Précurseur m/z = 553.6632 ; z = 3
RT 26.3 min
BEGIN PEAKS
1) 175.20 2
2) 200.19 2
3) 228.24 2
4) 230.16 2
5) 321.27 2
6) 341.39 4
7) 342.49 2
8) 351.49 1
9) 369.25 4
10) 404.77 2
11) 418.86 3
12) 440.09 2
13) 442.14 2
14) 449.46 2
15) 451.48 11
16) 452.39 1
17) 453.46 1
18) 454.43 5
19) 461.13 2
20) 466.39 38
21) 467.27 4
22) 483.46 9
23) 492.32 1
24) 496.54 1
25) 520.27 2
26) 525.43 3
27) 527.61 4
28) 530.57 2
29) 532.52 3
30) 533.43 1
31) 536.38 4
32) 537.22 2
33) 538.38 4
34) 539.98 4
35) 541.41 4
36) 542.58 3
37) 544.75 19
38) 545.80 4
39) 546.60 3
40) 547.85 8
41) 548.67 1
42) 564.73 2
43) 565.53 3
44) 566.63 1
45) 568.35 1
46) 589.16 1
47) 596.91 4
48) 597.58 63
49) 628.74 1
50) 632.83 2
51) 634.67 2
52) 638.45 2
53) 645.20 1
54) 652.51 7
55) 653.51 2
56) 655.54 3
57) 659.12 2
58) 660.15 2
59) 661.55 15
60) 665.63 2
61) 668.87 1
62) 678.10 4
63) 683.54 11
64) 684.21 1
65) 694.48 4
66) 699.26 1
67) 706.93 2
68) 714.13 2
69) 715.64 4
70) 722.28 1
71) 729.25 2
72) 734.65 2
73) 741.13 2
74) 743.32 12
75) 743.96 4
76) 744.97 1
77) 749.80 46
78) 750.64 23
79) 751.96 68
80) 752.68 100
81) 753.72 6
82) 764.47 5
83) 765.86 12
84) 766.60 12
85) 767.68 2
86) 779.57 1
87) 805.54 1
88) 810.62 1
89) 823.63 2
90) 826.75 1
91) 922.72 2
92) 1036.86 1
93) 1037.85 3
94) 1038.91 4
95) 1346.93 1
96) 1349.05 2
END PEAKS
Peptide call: (+304.21)-K(+304.21)VELDQYR
ID confidence: 99%
Mods: a TMTpro tag on the N-terminus and a TMTpro tag on K1
Matched intensity: 27%
Cleavages seen: 7 of 7
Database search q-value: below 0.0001
Species: Homo sapiens
Explained peaks: 597.58 [b5^2], 466.39 [y3], 661.55 [b6^2], 743.32 [b7^2], 483.46 [b3^2], 547.85 [p-H2O^3], 652.51 [b6-H2O^2], 539.98 [b4^2], 467.27 [y3 iso1], 694.48 [y5], 369.25 [b1^2], 418.86 [b2^2]

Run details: Source species: Homo sapiens. The study maps protein targets of stereochemically defined, alkyne-tagged tryptoline acrylamide electrophiles (stereoprobes) in human cancer cells. It combines protein-directed and cysteine-directed activity-based protein profiling of compound-treated cells. Each run appears to combine several compound treatments in one multiplexed sample. Sample details: strain: Ramos; material: cells. The protease here was trypsin. Fragmentation technique: CID. The fragment scans are low resolution (about ±0.5 m/z).